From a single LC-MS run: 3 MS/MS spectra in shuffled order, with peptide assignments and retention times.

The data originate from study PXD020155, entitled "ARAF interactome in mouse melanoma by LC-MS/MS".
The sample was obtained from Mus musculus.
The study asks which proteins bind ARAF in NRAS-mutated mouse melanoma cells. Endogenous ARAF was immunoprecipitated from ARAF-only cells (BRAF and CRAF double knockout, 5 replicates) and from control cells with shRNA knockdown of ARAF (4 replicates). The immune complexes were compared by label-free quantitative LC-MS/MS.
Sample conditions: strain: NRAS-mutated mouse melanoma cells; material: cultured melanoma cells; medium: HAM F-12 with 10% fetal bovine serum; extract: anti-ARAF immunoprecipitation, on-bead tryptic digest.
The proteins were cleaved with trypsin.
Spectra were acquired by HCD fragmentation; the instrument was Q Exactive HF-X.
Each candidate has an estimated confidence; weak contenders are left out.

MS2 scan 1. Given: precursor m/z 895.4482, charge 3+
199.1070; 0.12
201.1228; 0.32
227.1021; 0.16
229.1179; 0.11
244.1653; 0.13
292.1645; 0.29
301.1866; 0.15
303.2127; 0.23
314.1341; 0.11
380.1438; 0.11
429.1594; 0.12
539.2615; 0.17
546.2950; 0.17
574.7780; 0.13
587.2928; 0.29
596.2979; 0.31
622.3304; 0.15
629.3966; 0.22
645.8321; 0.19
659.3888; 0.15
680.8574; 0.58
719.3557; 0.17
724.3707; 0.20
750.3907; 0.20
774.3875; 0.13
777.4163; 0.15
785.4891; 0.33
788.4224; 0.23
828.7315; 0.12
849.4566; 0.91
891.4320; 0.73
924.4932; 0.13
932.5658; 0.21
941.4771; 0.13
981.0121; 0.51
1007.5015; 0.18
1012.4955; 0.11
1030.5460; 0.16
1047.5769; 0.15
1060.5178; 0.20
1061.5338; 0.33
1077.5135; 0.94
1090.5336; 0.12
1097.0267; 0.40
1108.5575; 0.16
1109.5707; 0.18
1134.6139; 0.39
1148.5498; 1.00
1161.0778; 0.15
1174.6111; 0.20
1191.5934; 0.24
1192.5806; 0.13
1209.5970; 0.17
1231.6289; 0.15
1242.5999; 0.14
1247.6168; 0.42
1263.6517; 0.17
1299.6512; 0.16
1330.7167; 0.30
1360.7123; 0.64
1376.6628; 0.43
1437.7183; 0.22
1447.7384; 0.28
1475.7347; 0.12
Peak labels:
- 303.2127: y2
- 546.2950: y4
- 659.3888: y5
- 788.4224: y6
- 891.4320: y7
- 1077.5135: y8
- 539.2615: y8^2+
- 1148.5498: y9
- 574.7780: y9^2+
- 1247.6168: y10
- 1376.6628: y11
- 1475.7347: y12
- 1097.0267: y19^2+
- 1161.0778: y20^2+
- 774.3875: y20^3+
- 1242.5999: y21^2+
- 201.1228: b2
- 777.4163: b7
- 1007.5015: b9
- 1108.5575: b10
- 1209.5970: b11
- 1437.7183: b13
- 719.3557: b13^2+
- 1090.5336: b10-H2O
- 1191.5934: b11-H2O
- 1192.5806: b11-NH3
- 596.2979: b11-H2O^2+
- 645.8321: b12-H2O^2+
- 229.1179: int. LD
- 292.1645: int. YK
- 1109.5707: b10 isotope
Peptide candidates:
1. TVYKGLDTETTVEVAWCELQDRK: secure, 99%
Probable co-eluting peptide: GSGLGLHGAVPDIGVKGPSFNVASPESDFGVSLKGPK [z=4] - y2 244.1653, y3 301.1866, b7 622.3304, y6 629.3966, b9 750.3907, y8 785.4891, b10 849.4566, y10 1047.5769, b12 1061.5338, y11 1134.6139, y12 1263.6517, b15 1330.7167, y13 1360.7123, y14 1447.7384
Eluted at 73.2 min

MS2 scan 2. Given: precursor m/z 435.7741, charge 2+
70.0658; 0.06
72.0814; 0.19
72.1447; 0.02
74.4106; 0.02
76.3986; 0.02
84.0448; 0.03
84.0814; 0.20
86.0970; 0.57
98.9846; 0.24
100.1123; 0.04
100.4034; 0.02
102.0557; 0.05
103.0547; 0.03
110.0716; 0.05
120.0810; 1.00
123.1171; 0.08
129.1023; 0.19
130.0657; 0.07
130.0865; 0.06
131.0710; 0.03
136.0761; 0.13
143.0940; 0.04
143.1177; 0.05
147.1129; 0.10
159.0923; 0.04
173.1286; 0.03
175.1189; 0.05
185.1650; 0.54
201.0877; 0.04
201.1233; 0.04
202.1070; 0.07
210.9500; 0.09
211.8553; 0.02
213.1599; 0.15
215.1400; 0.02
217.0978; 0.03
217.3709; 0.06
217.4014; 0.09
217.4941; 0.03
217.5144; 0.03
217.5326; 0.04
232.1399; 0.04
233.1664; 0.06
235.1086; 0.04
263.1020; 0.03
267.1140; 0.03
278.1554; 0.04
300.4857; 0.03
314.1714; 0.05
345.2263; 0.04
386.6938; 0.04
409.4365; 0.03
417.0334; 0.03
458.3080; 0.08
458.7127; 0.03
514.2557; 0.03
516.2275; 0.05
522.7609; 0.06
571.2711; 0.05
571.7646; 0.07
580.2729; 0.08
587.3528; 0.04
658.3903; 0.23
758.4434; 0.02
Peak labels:
- 175.1189: y1
- 232.1399: y2
- 345.2263: y3
- 458.3080: y4
- 587.3528: y5
- 658.3903: y6
- 213.1599: b2
- 185.1650: a2
- 314.1714: int. AEL
- 72.0814: V immonium
- 84.0448: E-H2O immonium
- 86.0970: L/I immonium
- 102.0557: E immonium
Peptide candidates:
1. LVAELLGR: secure, 99%
Eluted at 57.1 min

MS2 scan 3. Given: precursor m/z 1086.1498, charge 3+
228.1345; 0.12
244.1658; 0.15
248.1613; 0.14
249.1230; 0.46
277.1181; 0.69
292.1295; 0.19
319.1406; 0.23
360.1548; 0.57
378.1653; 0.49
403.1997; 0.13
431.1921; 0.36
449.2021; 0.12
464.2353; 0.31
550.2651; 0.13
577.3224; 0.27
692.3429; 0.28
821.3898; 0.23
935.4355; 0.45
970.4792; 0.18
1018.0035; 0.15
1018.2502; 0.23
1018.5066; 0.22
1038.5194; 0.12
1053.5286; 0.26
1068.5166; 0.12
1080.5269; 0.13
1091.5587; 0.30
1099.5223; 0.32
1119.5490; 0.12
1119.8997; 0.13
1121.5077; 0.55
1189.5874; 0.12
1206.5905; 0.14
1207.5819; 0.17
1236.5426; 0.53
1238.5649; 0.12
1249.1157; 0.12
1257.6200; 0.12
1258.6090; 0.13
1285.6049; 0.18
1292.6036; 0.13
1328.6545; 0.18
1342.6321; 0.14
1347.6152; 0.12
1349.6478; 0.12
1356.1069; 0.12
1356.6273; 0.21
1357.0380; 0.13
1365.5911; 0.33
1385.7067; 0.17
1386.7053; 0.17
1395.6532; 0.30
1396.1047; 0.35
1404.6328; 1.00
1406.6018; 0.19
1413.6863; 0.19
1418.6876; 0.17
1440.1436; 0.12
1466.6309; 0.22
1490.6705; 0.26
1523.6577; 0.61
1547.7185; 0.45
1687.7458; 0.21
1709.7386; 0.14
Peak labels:
- 248.1613: y2
- 464.2353: y4
- 577.3224: y5
- 692.3429: y6
- 821.3898: y7
- 935.4355: y8
- 1121.5077: y9
- 1236.5426: y10
- 1365.5911: y11
- 1466.6309: y12
- 1523.6577: y13
- 1709.7386: y14
- 1356.1069: y23^2+
- 1404.6328: y24^2+
- 1440.1436: y25^2+
- 1490.6705: y26^2+
- 277.1181: b2
- 378.1653: b3
- 449.2021: b4
- 1418.6876: b13
- 1547.7185: b14
- 1396.1047: y24-NH3^2+
- 360.1548: b3-H2O
- 431.1921: b4-H2O
- 1099.5223: b10-H2O
- 550.2651: b10-H2O^2+
- 249.1230: a2
Peptide candidates:
1. FETAPGAWRTATEEWGTEDWNEDLSETK: secure, 99%
Eluted at 78.5 min